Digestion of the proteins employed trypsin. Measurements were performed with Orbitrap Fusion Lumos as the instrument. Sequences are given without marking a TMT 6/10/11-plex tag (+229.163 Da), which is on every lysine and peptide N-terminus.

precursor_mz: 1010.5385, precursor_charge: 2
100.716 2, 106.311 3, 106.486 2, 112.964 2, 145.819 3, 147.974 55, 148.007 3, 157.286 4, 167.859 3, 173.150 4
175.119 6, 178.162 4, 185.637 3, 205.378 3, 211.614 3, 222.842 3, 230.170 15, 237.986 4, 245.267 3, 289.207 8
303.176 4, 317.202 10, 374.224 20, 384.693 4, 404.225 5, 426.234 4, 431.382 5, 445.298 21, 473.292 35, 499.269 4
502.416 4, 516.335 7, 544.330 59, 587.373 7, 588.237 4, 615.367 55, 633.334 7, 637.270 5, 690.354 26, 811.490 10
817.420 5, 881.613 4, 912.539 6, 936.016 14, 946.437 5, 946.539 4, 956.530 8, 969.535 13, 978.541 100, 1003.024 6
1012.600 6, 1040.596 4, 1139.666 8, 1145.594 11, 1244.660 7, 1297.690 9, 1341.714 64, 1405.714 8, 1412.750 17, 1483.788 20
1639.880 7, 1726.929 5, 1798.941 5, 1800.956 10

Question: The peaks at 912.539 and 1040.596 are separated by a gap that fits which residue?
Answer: The gap amounts to 128.057; the matching residue is glutamine (Q) at residue mass 128.059.

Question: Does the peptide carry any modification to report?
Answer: Yes, oxidation on M12.

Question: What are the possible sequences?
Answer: SGVAAPVTQVTM[Oxidation]QTTQR, 0.99

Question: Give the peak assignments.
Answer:
* 175.119 = y1+
* 230.170 = whole tag
* 289.207 = a1+
* 303.176 = y2+
* 317.202 = b1+
* 374.224 = b2+
* 404.225 = y3+
* 426.234 = int. PVTQ
* 445.298 = a3+
* 473.292 = b3+
* 516.335 = a4+
* 544.330 = b4+
* 587.373 = a5+
* 615.367 = b5+
* 633.334 = y5+
* 811.490 = b7+
* 817.420 = y7-CH4SO+
* 912.539 = b8+
* 978.541 = p-CH4SO++
* 1012.600 = a9+
* 1040.596 = b9+
* 1139.666 = b10+
* 1145.594 = y10-CH4SO+
* 1244.660 = y11-CH4SO+
* 1341.714 = y12-CH4SO+
* 1405.714 = y12+
* 1412.750 = y13-CH4SO+
* 1483.788 = y14-CH4SO+
* 1639.880 = y16-CH4SO+

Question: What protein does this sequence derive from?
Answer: Plectin (PLEC, A0A8I3N0L9), residues 576 to 592.

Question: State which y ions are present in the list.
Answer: y1, y2, y3, y5 and y12.

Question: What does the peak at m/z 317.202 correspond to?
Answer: The peak at m/z 317.202 is b1+: the first residue (S), charge 1+.

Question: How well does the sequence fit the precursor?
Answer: Referenced to the computed m/z of 1010.5384, the error is +0.1 ppm.